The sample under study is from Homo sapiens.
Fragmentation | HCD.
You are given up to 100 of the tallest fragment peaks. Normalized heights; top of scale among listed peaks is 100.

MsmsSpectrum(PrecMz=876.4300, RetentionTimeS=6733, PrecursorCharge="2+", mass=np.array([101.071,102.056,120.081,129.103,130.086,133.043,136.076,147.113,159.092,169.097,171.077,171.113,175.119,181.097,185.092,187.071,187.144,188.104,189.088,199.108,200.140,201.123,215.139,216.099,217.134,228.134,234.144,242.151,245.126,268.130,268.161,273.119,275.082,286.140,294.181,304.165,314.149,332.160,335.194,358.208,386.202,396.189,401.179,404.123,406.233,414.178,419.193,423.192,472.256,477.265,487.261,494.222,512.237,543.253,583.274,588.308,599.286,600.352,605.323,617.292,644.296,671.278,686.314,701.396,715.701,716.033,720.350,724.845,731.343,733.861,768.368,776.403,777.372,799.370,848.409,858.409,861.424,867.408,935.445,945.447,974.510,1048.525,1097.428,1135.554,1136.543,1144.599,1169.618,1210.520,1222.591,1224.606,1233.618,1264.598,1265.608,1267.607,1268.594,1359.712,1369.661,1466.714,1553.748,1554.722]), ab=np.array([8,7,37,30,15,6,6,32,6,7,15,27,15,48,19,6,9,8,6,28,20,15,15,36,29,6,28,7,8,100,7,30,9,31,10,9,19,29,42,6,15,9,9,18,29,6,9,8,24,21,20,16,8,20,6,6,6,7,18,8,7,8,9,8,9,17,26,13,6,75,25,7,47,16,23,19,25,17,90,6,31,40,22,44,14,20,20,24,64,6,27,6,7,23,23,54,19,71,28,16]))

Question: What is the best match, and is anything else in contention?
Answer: PTSPFSSLSQDQAATSK
P(correct): 99%

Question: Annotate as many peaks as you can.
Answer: 268.13 is b3-18, 935.45 is y9, 733.86 is y14^2, 1466.71 is y14, 1222.59 is y12, 181.10 is b2-18, 777.37 is y15^2, 1135.55 is y11, 335.19 is y3, 1048.53 is y10, 120.08 is Imm-F, 216.10 is internal SQ, 147.11 is y1, 286.14 is b3, 129.10 is y1-18, 332.16 is internal SPF, 217.13 is internal PF-28, 406.23 is y4, 1553.75 is y15, 199.11 is b2, 234.14 is y2, 171.11 is a2, 720.35 is y7, 768.37 is y15-18^2, 848.41 is y8, 477.27 is y5, 185.09 is internal SP, 1369.66 is y13, 314.15 is internal SPF-18, 605.32 is y6, 867.41 is parent-18^2, 201.12 is internal SL, 130.09 is y1-17, 171.08 is internal TS-18, 724.85 is y14-18^2, 686.31 is b7-18, 419.19 is internal SPFS, 245.13 is internal PF, 617.29 is b6, 188.10 is internal SQ-28, 101.07 is Imm-Q, 189.09 is internal TS, 599.29 is b6-18

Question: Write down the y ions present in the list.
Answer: y1, y2, y3, y4, y5, y6, y7, y8, y9, y10, y11, y12, y13, y14 and y15.

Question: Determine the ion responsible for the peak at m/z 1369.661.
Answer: The identity of the m/z 1369.661 peak is y13: the last 13 residues (FSSLSQDQAATSK), charge 1+.